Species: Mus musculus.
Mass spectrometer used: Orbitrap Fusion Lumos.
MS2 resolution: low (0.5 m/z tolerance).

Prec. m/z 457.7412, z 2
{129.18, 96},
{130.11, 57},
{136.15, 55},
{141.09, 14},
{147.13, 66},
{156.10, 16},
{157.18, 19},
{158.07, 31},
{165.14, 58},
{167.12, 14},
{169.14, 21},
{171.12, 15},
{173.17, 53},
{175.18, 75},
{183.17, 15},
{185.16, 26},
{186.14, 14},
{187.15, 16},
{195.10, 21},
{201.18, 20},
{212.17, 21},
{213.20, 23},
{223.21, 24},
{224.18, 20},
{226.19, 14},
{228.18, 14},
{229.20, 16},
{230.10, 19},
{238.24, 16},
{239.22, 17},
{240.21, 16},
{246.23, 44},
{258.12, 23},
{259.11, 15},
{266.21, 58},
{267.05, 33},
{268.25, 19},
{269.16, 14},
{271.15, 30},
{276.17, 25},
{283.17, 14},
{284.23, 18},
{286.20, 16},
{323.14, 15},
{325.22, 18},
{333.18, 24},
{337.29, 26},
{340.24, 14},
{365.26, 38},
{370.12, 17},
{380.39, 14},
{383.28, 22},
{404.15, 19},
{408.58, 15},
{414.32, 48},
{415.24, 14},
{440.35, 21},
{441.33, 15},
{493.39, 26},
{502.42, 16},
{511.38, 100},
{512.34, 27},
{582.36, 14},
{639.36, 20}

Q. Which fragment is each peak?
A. 147.13 (y1); 246.23 (y2); 414.32 (y4); 511.38 (y5); 582.36 (y6); 639.36 (y7); 276.17 (b2); 333.18 (b3); 404.15 (b4); 129.18 (y1-H2O); 228.18 (y2-H2O); 229.20 (y2-NH3); 258.12 (b2-H2O); 415.24 (y4 M+1); 512.34 (y5 M+1)

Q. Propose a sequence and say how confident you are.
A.
1) M(ox)QGAPPAVK (prob. 99%)

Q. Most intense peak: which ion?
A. Peak m/z 511.38 -> y5: the last 5 residues (PPAVK), charge 1+.

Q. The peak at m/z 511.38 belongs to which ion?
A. The peak at m/z 511.38 belongs to y5, i.e. the last 5 residues (PPAVK), charge 1+.